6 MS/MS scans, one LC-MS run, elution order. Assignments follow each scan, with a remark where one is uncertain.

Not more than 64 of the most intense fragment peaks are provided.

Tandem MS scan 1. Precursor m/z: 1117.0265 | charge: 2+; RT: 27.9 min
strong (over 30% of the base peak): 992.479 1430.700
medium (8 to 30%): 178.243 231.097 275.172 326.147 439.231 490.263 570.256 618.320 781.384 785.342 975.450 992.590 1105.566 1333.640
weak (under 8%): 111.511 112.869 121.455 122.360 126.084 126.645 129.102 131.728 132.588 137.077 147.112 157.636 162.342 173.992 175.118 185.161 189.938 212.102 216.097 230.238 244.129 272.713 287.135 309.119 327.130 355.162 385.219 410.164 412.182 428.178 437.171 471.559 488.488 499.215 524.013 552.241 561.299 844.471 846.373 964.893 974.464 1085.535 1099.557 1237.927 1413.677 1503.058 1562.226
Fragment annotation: -
First choice: unknown

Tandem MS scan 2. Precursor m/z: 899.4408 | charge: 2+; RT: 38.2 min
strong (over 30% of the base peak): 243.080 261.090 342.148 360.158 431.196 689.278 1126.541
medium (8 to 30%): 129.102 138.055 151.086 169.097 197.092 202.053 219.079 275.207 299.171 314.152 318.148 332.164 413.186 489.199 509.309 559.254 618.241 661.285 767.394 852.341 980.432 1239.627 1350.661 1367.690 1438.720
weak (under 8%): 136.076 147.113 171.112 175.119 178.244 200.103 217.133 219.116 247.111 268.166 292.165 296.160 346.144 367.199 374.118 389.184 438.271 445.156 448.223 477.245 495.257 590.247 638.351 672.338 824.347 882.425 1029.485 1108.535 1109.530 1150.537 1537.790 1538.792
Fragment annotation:
| m/z | ion |
|---|---|
| 147.113 | y1 +K |
| 275.207 | y2 +K |
| 438.271 | y3 +Y |
| 509.309 | y4 +A |
| 638.351 | y5 +E |
| 767.394 | y6 +E |
| 882.425 | y7 +D |
| 1029.485 | y8 +F |
| 1126.541 | y9 +P |
| 1239.627 | y10 +I |
| 1367.690 | y11 +Q |
| 1438.720 | y12 +A |
| 1537.790 | y13 +V |
| 261.090 | b2 +[+42.0106]-AM[+15.9949] |
| 360.158 | b3 +V |
| 431.196 | b4 +A |
| 559.254 | b5 +Q |
| 672.338 | b6 +I |
| 129.102 | y1-H2O |
| 1108.535 | y9-H2O |
| 1350.661 | y11-NH3 |
| 197.092 | b2-CH4SO |
| 243.080 | b2-H2O |
| 296.160 | b3-CH4SO |
| 342.148 | b3-H2O |
| 367.199 | b4-CH4SO |
| 413.186 | b4-H2O |
| 495.257 | b5-CH4SO |
| 332.164 | a3 |
| 171.112 | internal VA |
| 200.103 | internal AQ |
| 219.116 | internal M[+15.9949]V-CO |
| 247.111 | internal M[+15.9949]V |
| 292.165 | internal YK |
| 299.171 | internal VAQ |
| 318.148 | internal M[+15.9949]VA |
| 374.118 | internal DEE |
| 445.156 | internal DEEA |
| 489.199 | internal PFDE |
| 618.241 | internal PFDEE |
| 689.278 | internal PFDEEA |
| 136.076 | Y immonium |
| 1109.530 | y9-H2O isotope |
| 1538.792 | y13 isotope |
First choice: [+42.0106]-AM[+15.9949]VAQIPFDEEAYKK (highly likely, 85%)
Molecular formula: C81H124N18O26S; Mass error: +0.9 ppm; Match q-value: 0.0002

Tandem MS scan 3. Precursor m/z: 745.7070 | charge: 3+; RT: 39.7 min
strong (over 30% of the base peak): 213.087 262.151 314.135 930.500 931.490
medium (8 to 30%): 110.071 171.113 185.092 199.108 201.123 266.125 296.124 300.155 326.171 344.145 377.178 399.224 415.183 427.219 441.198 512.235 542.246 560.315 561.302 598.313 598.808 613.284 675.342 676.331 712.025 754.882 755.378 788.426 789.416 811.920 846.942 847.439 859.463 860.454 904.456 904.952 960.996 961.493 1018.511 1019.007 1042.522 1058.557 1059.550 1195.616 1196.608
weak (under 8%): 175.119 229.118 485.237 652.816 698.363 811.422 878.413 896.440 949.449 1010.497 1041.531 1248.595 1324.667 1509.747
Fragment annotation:
| m/z | ion |
|---|---|
| 175.119 | y1 +R |
| 262.151 | y2 +S |
| 377.178 | y3 +N[+0.9840] |
| 561.302 | y5 +AL |
| 676.331 | y6 +D |
| 789.416 | y7 +L |
| 860.454 | y8 +A |
| 931.490 | y9 +A |
| 1059.550 | y10 +Q |
| 1196.608 | y11 +H |
| 598.808 | y11++ |
| 1324.667 | y12 +Q |
| 698.363 | y13++ +A |
| 1509.747 | y14 +N |
| 755.378 | y14++ |
| 811.920 | y15++ +I |
| 847.439 | y16++ +A |
| 904.952 | y17++ +D |
| 961.493 | y18++ +L |
| 1019.007 | y19++ +D |
| 712.025 | y20+++ +P |
| 199.108 | b2 +TP |
| 314.135 | b3 +D |
| 427.219 | b4 +L |
| 542.246 | b5 +D |
| 613.284 | b6 +A |
| 652.816 | b12++ |
| 1041.531 | y10-H2O |
| 1042.522 | y10-NH3 |
| 896.440 | y17-NH3++ |
| 1010.497 | y19-NH3++ |
| 296.124 | b3-H2O |
| 171.113 | a2 |
| 399.224 | a4 |
| 185.092 | internal PD-CO |
| 201.123 | internal DL-CO |
| 213.087 | internal PD |
| 229.118 | internal DL |
| 266.125 | internal QH |
| 300.155 | internal LDA |
| 326.171 | internal PDL |
| 344.145 | internal DLD |
| 415.183 | internal DLDA |
| 441.198 | internal PDLD |
| 512.235 | internal PDLDA |
| 110.071 | H immonium |
First choice: TPDLDAINAQHQAALDALN[+0.9840]SR (almost certain, 99%)
Molecular formula: C93H151N29O35; Mass error: +2.9 ppm; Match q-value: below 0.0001

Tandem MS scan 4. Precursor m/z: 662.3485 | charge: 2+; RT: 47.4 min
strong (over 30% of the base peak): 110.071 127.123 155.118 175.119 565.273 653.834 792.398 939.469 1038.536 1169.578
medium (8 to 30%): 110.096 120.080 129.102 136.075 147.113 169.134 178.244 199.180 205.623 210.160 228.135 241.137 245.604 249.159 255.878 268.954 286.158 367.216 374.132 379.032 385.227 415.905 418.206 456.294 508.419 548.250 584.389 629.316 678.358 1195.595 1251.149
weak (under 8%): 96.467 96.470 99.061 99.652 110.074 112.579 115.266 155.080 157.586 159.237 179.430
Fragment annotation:
| m/z | ion |
|---|---|
| 175.119 | y1 +R |
| 418.206 | y4 +GAD |
| 565.273 | y5 +F |
| 678.358 | y6 +I |
| 792.398 | y7 +N |
| 939.469 | y8 +F |
| 1038.536 | y9 +V |
| 1169.578 | y10 +M |
| 155.118 | b1 +[+26.0157]-K |
| 286.158 | b2 +M |
| 385.227 | b3 +V |
| 548.250 | y5-NH3 |
| 367.216 | b3-H2O |
| 629.316 | b5-NH3 |
| 127.123 | a1 |
| 653.834 | precursor-NH3++ |
| 228.135 | internal NI |
| 120.080 | F immonium |
First choice: [+26.0157]-KMVFNIFGADR (highly likely, 90%)
Mass error: +1.4 ppm; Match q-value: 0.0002

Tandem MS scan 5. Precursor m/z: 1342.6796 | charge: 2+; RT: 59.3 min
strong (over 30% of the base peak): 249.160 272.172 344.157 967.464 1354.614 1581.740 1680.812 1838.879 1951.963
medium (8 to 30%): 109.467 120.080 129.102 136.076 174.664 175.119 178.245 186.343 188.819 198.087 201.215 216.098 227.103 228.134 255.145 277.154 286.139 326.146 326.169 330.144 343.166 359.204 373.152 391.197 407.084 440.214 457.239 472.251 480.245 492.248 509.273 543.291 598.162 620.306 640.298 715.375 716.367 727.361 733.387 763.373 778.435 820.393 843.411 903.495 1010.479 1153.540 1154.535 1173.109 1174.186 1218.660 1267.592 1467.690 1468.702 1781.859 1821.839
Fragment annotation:
| m/z | ion |
|---|---|
| 175.119 | y1 +R |
| 272.172 | y2 +P |
| 472.251 | y4 +GE[+14.0157] |
| 543.291 | y5 +A |
| 763.373 | y7 +GY |
| 820.393 | y8 +G |
| 967.464 | y9 +F |
| 1153.540 | y10 +W |
| 1267.592 | y11 +N |
| 1354.614 | y12 +S |
| 1467.690 | y13 +L |
| 1581.740 | y14 +N |
| 1680.812 | y15 +V |
| 1781.859 | y16 +T |
| 1838.879 | y17 +G |
| 1951.963 | y18 +L |
| 277.154 | b2 +YI |
| 391.197 | b3 +N |
| 492.248 | b4 +T |
| 620.306 | b5 +Q |
| 733.387 | b6 +L |
| 903.495 | b8 +LG |
| 255.145 | y2-NH3 |
| 1821.839 | y17-NH3 |
| 715.375 | b6-H2O |
| 716.367 | b6-NH3 |
| 249.160 | a2 |
| 198.087 | internal NT-H2O |
| 216.098 | internal NT |
| 228.134 | internal IN |
| 326.146 | internal NTQ-H2O |
| 344.157 | internal NTQ |
| 457.239 | internal INTQ |
| 120.080 | F immonium |
| 136.076 | Y immonium |
| 1154.535 | y10 isotope |
| 1468.702 | y13 isotope |
First choice: YINTQLLGTVNLSNWFGGYAGE[+14.0157]PR (highly likely, 90%)
Molecular formula: C123H182N32O36; Mass error: +1.9 ppm; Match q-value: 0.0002

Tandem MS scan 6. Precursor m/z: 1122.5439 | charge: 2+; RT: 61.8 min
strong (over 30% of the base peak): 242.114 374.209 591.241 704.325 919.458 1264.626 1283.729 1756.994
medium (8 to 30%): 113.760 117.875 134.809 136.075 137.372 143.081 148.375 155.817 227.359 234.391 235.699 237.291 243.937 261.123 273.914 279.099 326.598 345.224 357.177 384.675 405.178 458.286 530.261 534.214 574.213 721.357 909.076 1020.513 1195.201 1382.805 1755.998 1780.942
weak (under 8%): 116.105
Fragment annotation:
| m/z | ion |
|---|---|
| 721.357 | y7 |
| 919.458 | y9 +PT |
| 1020.513 | y10 +T |
| 1264.626 | y12 +PF |
| 242.114 | b2 +[+26.0157]-TN |
| 405.178 | b3 +Y |
| 591.241 | b5 +EG |
| 704.325 | b6 +L |
| 574.213 | b5-NH3 |
| 374.209 | internal YIP |
| 136.075 | Y immonium |
First choice: [+26.0157]-TNYEGLYIPFTPTSIMDGAK (about even, 40%)

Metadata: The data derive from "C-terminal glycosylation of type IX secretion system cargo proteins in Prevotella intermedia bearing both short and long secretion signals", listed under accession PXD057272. Sample species: Prevotella intermedia ATCC 25611 = DSM 20706. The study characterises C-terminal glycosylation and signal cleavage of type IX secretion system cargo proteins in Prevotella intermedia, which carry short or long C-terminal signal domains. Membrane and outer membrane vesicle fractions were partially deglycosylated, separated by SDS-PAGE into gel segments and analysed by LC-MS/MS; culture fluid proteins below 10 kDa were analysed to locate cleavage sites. Sample details: strain: ATCC 25611; medium: brain-heart infusion and tryptic soy broth with hemin, vitamin K and cysteine; time: 24 h growth. Digestion: trypsin. Tandem mass spectra were obtained on Orbitrap Fusion Lumos.